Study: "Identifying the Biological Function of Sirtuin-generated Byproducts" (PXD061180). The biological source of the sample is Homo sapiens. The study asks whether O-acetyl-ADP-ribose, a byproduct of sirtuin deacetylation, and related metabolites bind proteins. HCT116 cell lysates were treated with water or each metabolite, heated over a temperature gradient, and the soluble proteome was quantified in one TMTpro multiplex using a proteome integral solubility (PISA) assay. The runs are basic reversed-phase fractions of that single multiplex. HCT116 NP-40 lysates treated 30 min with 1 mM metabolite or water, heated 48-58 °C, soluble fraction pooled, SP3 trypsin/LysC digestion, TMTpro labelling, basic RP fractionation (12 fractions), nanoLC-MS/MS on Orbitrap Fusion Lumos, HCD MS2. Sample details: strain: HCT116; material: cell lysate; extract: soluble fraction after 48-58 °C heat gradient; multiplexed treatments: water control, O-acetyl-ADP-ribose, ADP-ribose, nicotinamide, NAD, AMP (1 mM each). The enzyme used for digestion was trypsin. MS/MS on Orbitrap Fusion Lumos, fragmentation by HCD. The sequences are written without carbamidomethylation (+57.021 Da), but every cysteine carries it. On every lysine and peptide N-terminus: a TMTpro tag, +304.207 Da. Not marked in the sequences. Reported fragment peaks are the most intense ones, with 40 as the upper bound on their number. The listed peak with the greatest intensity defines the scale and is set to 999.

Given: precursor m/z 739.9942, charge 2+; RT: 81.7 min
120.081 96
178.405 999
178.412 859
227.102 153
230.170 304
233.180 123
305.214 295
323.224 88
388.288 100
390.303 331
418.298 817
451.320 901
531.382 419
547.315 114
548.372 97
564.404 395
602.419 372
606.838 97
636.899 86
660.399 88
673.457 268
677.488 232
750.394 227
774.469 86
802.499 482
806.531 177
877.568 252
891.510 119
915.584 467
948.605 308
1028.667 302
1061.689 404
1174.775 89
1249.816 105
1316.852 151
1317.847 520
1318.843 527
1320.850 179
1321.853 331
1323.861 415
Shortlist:
#1 IIAAELLK (0.99)
Theoretical neutral mass: 1477.9729 Da | Error: +0.6 ppm | From protein: T-complex protein 1 subunit alpha (TCP1, P17987) | Species: Homo sapiens | Termini: one end was not made by the enzyme | Order not shown by the fragments: none
Fragment assignments: 305.214 is intact tag | 390.303 is a1 | 418.298 is b1 | 451.320 is y1 | 531.382 is b2 | 564.404 is y2 | 602.419 is b3 | 673.457 is b4 | 677.488 is y3 | 802.499 is b5 | 806.531 is y4 | 877.568 is y5 | 915.584 is b6 | 948.605 is y6 | 1028.667 is b7 | 1061.689 is y7